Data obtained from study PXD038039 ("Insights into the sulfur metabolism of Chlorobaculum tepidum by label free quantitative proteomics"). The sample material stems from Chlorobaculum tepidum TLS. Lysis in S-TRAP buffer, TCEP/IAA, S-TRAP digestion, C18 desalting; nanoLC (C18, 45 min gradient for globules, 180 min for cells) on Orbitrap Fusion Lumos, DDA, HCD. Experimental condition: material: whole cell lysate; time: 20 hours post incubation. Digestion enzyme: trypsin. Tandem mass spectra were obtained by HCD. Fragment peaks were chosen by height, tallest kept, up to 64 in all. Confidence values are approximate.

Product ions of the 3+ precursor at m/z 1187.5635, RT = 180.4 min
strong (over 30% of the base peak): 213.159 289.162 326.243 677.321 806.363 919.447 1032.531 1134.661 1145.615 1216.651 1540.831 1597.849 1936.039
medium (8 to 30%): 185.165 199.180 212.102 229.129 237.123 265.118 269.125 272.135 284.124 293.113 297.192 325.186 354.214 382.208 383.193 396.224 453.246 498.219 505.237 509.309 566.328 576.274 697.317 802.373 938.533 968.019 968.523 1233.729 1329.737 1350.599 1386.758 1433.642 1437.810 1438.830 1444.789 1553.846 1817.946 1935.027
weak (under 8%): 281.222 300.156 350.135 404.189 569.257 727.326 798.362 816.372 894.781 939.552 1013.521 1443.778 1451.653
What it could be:
1) GTGELEGATYEEITYEGYGPGGIAIIIETATDNR | secure, 99%
Mods: none
Monoisotopic mass: 3559.6842 Da
Intensity explained: 64%
Protein match: Probable transcriptional regulatory protein CT1665 (CT1665, Q8KBW7)
Taxon: Chlorobaculum tepidum
Measured neutral mass: 3559.669 Da
Residues the ladder does not order: G1-T9, Y10-I13, Y15-E16, G17-Y18, N33-R34
Marked peaks:
y2	289.162
y3	404.189
y4	505.237
y5	576.274
y6	677.321
y7	806.363
y8	919.447
y9	1032.531
y10	1145.615
y11	1216.651
y12	1329.737
y13	1386.758
y14	1443.778
y15	1540.831
y16	1597.849
y18	1817.946
b9	816.372
b13	1350.599
b14	1451.653
y2-NH3	272.135
b6-H2O	569.257
b8-H2O	697.317
b9-H2O	798.362
b14-H2O	1433.642
int. GPG	212.102
int. TY-CO	237.123
int. TY	265.118
int. GPGG	269.125
int. YE	293.113
int. GEL	300.156
int. PGGI	325.186
int. YEG	350.135
int. PGGIA	396.224
int. PGGIAI	509.309
y14 M+1	1444.789